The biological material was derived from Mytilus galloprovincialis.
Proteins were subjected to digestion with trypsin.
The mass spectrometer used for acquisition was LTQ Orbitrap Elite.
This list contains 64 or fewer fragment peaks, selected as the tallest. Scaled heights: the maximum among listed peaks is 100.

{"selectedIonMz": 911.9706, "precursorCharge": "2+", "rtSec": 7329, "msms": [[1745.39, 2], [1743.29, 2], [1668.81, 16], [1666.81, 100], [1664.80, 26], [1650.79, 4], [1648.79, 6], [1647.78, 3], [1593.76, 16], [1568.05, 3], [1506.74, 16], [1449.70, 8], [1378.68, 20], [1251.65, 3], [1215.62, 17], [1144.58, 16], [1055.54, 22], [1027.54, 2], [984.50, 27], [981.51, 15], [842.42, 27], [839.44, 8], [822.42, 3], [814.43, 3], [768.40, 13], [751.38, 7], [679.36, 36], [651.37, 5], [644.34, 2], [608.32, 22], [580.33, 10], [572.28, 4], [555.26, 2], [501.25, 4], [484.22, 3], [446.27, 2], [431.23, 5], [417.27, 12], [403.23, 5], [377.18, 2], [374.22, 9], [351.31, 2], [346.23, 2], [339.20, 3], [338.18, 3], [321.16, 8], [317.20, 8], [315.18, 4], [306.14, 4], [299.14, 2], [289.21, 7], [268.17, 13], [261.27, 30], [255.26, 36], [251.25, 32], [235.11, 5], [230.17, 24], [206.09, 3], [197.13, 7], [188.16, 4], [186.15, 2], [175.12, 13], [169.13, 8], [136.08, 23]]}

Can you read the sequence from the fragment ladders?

The neutral mass calculated from the precursor m/z 911.9706 and charge 2+ is 1821.927 Da.

Take water plus a proton (19.018) as the start and read the y series from the C-terminus:
y1 175.12: +156.10 = R
y2 338.18: +163.06 = Y
y3 501.25: +163.07 = Y
y4 572.28: +71.03 = A
y6 768.40: +196.12 = a gap that could be P + V
y7 839.44: +71.04 = A
y9 981.51: +142.07 = maybe A + A
y10 1144.58: +163.07 = Y
y11 1215.62: +71.04 = A
y12 1378.68: +163.06 = Y
y13 1449.70: +71.02 = A
y14 1506.74: +57.04 = G
Beyond the last y ion, up to the whole peptide (MH+): 316.19 = S with the terminal +229.16

From the N-terminus, the b series, with one proton (1.007) as its origin:
b1 317.20: +316.19 = S with the terminal +229.16
b2 374.22: +57.02 = G
b4 608.32: +234.10 = a gap that could be A + Y, or F + S, or H + P
b5 679.36: +71.04 = A
b6 842.42: +163.06 = Y
b8 984.50: +142.08 = maybe A + A
b9 1055.54: +71.04 = A
b11 1251.65: +196.11 = a gap that could be P + V

Sequence with mass gaps: (tmt)-SGAYAY(142.08 Da)A(196.11 Da)AYYR.

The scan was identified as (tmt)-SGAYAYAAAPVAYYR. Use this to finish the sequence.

142.08: AA, 142.074 by calculation
196.11: PV, 196.121 by calculation
The whole peptide comes to 1821.925 Da, against 1821.927 measured.

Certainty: very high, 99%
Explained peaks: 679.36 b5; 984.50 b8; 842.42 b6; 230.17 whole tag; 136.08 Y immonium; 1055.54 b9; 608.32 b4; 1378.68 y12; 1215.62 y11; 1506.74 y14; 1144.58 y10; 981.51 y9; 268.17 internal-APV; 768.40 y6; 175.12 y1; 417.27 a3; 580.33 a4; 374.22 b2; 317.20 b1; 321.16 y2-NH3; 1449.70 y13; 169.13 internal-PV-CO; 839.44 y7; 751.38 y6-NH3; 197.13 internal-PV; 289.21 a1; 651.37 a5; 431.23 internal-PVAY; 235.11 internal-AY; 306.14 internal-AYA; 501.25 y3; 572.28 y4; 339.20 internal-AAPV; 822.42 y7-NH3; 814.43 a6; 338.18 y2; 1251.65 b11; 484.22 y3-NH3; 555.26 y4-NH3; 346.23 a2; 377.18 internal-AYAA; 1027.54 a9